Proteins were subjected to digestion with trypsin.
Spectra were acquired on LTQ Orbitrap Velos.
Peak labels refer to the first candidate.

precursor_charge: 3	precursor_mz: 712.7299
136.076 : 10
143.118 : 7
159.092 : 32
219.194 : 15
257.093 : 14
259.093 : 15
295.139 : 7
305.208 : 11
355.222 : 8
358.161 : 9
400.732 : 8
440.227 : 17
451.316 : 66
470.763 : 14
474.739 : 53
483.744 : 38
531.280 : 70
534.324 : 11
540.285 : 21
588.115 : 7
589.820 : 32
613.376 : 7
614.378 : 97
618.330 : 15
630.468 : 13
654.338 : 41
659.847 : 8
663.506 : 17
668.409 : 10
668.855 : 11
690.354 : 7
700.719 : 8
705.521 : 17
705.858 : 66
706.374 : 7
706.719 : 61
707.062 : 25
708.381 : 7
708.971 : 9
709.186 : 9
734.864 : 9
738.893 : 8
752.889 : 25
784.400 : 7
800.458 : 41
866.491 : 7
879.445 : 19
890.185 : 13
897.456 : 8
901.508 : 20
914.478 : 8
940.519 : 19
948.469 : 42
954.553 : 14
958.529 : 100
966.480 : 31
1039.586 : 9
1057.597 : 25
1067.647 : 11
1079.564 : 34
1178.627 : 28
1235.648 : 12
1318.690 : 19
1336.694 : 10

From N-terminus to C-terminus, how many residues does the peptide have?
Residues: 13.

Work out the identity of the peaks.
y1+ 451.32
y2+ 614.38
y3+ 800.46
y3++ 400.73
y4+ 901.51
y5+ 958.53
y6+ 1057.60
b3+ 654.34
b5+ 879.45
b6+ 966.48
b7+ 1079.56
b8+ 1178.63
b9+ 1235.65
b10+ 1336.69
y5-H2O+ 940.52
y5-H2O++ 470.76
y6-H2O+ 1039.59
b6-H2O+ 948.47
b10-H2O+ 1318.69
precursor-H2O+++ 706.72
immonium Y 136.08
immonium W 159.09

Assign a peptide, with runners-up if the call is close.
#1 [iTRAQ8plex]-SFDPQSLVGTWYK[iTRAQ8plex] - 99%

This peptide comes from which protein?
Precursor of protein violaxanthin deepoxidase-like protein (VDL1, B7G087), residues 220 to 232.

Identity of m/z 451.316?
The peak at m/z 451.316 is y1+: the last residue (K), charge 1+.

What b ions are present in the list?
b3, b5, b6, b7, b8, b9 and b10.

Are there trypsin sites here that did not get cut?
None were missed.